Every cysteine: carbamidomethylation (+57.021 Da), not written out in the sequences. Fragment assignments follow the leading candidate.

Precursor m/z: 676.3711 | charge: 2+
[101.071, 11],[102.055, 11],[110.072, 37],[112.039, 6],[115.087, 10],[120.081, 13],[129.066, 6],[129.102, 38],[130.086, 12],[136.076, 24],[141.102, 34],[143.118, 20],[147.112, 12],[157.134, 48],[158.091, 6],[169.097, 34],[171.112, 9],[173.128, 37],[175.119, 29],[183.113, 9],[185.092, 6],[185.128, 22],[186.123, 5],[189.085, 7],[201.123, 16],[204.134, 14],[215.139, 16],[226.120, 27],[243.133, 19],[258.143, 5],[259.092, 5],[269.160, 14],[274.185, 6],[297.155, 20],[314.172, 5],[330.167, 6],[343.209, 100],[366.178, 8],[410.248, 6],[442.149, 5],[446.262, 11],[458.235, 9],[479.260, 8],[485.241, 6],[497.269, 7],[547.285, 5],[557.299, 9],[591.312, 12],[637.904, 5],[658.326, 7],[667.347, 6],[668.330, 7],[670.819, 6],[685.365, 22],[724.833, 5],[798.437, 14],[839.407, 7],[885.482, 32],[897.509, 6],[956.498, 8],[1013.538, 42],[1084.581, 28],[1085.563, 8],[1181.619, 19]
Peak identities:
m/z 175.12: y1 +R
m/z 343.21: y3 +PA
m/z 458.24: y4 +D
m/z 557.30: y5 +V
m/z 685.37: y6 +Q
m/z 798.44: y7 +L
m/z 885.48: y8 +S
m/z 956.50: y9 +A
m/z 1013.54: y10 +G
m/z 1084.58: y11 +A
m/z 1181.62: y12 +P
m/z 591.31: y12++
m/z 171.11: b2 +AV
m/z 158.09: y1-NH3
m/z 667.35: y6-H2O
m/z 668.33: y6-NH3
m/z 143.12: a2
m/z 226.12: int(PAG)
m/z 297.16: int(PAGA)
m/z 497.27: int(PAGASL)
m/z 101.07: imm Q
Best match: AVPAGASLQVDPAR
Conf.: 99%
Mods: none; Mass error: +1.5 ppm; Intensity explained: 43%; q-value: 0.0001; Measured neutral mass: 1350.728 Da; Residues whose order the peaks leave open: A1-V2, P12-A13

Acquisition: Cleavage enzyme: trypsin. Acquisition details: instrument Q Exactive, fragmentation HCD.